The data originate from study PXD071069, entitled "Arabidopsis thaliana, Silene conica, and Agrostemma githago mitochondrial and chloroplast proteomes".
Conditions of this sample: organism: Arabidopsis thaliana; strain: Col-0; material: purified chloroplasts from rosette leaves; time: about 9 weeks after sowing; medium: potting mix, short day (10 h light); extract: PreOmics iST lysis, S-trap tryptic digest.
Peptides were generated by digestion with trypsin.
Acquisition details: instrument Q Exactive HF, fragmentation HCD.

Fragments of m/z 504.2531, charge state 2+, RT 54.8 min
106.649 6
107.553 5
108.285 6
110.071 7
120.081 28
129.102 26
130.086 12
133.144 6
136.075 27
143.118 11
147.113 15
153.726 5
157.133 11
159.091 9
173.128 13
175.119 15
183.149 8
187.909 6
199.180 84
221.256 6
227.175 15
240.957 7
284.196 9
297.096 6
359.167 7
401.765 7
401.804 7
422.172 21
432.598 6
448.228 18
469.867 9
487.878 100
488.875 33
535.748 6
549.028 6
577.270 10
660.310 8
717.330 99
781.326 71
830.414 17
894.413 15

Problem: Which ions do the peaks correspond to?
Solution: y1 (175.119), y3 (448.228), y4 (577.270), y6 (781.326), y7 (894.413), b2 (227.175), b3 (284.196), y5-CH4SO (660.310), y6-CH4SO (717.330), y7-CH4SO (830.414), a2 (199.180), imm(W) (159.091)

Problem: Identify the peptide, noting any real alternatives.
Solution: {"LLGM[Oxidation]EWSR": "very strong"}

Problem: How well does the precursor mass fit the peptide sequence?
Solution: Calc. m/z 504.2526, error +1.0 ppm.

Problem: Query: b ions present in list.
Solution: b2 and b3.

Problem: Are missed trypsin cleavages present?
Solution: None were missed.